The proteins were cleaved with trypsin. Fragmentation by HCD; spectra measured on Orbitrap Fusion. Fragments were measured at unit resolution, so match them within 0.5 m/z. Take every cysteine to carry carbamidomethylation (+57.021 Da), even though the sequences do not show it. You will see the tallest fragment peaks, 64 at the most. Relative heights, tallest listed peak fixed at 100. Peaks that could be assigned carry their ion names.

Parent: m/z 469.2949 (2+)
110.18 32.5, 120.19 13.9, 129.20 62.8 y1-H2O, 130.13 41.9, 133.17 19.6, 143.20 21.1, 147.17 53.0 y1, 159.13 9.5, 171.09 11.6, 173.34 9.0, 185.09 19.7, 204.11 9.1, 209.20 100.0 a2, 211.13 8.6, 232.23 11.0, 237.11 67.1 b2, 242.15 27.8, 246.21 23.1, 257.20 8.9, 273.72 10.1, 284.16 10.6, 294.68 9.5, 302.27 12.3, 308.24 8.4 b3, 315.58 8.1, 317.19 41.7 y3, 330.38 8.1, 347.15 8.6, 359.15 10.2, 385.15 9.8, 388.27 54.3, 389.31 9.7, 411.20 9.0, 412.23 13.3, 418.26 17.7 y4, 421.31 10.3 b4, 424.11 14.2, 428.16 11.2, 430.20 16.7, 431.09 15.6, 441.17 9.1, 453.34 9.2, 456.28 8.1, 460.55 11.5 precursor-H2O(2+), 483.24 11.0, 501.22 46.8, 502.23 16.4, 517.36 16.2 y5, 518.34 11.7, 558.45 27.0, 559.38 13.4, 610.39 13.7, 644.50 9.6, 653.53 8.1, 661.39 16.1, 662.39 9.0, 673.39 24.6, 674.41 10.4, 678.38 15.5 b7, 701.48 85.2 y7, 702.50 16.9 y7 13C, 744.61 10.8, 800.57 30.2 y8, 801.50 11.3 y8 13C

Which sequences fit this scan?
HVALVTGLK - high, 99%

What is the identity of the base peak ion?
You are looking at a2 at m/z 209.20, which corresponds to the first 2 residues (HV), charge 1+, minus CO.

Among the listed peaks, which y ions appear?
y1, y3, y4, y5, y7 and y8.

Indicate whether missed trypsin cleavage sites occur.
No.